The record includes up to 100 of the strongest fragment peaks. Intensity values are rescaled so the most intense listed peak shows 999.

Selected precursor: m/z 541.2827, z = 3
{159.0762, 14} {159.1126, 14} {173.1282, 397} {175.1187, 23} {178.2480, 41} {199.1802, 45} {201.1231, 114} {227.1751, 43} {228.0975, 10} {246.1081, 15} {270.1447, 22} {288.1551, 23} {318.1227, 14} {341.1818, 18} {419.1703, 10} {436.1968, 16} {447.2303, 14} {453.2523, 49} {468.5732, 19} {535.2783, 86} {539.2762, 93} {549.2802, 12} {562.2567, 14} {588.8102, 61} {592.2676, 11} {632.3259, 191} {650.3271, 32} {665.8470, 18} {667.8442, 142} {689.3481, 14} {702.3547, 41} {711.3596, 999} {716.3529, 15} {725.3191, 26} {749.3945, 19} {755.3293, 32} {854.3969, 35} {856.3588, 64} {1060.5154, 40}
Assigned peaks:
ion	m/z
y(1)	175.1187
y(3)	436.1968
y(4)	549.2802
y(5)	650.3271
y(6)	749.3945
y(7)²⁺	453.2523
y(9)²⁺	539.2762
y(10)²⁺	588.8102
y(11)²⁺	632.3259
y(12)²⁺	667.8442
y(13)²⁺	711.3596
b(2)	201.1231
b(3)	288.1551
y(2)-NH3	318.1227
y(3)-NH3	419.1703
y(9)-NH3	1060.5154
y(13)-H2O²⁺	702.3547
b(3)-H2O	270.1447
b(4)-H2O	341.1818
a(2)	173.1282
precursor-H2O³⁺	535.2783
internal SA	159.0762
internal SAS-H2O	228.0975
internal SAS	246.1081
Candidates:
1. SLSASVGDRVTITC[+57.0215]R | 0.99
Calculated mass: 1620.8254 Da; Precursor mass error: +0.6 ppm; Explained intensity: 86%; Bond coverage: 11 of 14; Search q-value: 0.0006; Measured neutral mass: 1620.826 Da

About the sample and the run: Sampled organism(s): Homo sapiens. Sample details: material: blood plasma IgG; clinical group: healthy control. Proteins were proteolysed with trypsin. The peptide ions were fragmented by HCD; the mass spectrometer was Orbitrap Fusion Lumos.